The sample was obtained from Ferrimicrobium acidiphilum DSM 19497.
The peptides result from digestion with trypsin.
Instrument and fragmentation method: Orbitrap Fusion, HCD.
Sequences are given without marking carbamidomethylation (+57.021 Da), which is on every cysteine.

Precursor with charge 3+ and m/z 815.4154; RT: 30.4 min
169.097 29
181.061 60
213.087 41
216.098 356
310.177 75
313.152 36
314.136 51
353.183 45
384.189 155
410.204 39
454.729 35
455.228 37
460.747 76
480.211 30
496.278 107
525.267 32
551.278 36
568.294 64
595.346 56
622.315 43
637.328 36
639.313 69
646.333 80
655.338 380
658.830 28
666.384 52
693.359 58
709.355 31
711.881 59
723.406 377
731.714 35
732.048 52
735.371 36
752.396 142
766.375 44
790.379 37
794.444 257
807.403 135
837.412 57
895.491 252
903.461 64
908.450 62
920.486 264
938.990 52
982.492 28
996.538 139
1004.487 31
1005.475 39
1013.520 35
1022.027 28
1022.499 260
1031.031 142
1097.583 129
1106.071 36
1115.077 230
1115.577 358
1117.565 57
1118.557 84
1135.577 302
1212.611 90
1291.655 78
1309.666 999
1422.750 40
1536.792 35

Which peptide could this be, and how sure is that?
SQPAPSPTAANLPDTTTAGAVSVYK
Conf.: high

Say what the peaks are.
- y13, 1309.666
- y13(2+), 655.338
- y7, 723.406
- y23(2+)+i, 1115.577
- b2, 216.098
- b12, 1135.577
- b11, 1022.499
- y8, 794.444
- y9, 895.491
- y23(2+), 1115.077
- b4, 384.189
- y21(2+), 1031.031
- y10, 996.538
- y11, 1097.583
- y4, 496.278
- y12, 1212.611
- b12-17, 1118.557
- y13-18(2+), 646.333
- y13-18, 1291.655
- y2, 310.177
- b10, 908.450
- y14(2+), 711.881
- b12-18, 1117.565
- b9, 837.412
- y5, 595.346
- y6, 666.384
- y19(2+), 938.990
- internal PDT, 314.136
- internal PAPS, 353.183
- b8, 766.375
- internal PD, 213.087
- y14, 1422.750
- b11-17, 1005.475
- internal PTAAN, 455.228
- y23-18(2+), 1106.071
- b3, 313.152
- y15, 1536.792
- internal PSPTAA, 525.267
- b11-18, 1004.487
- internal PA, 169.097
- y21-18(2+), 1022.027

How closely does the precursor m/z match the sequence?
The mass error is +0.5 ppm, as the calculated m/z is 815.4150.

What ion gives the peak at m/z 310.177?
m/z 310.177: y2, the last 2 residues (YK), charge 1+.

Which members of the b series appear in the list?
b2, b3, b4, b8, b9, b10, b11 and b12.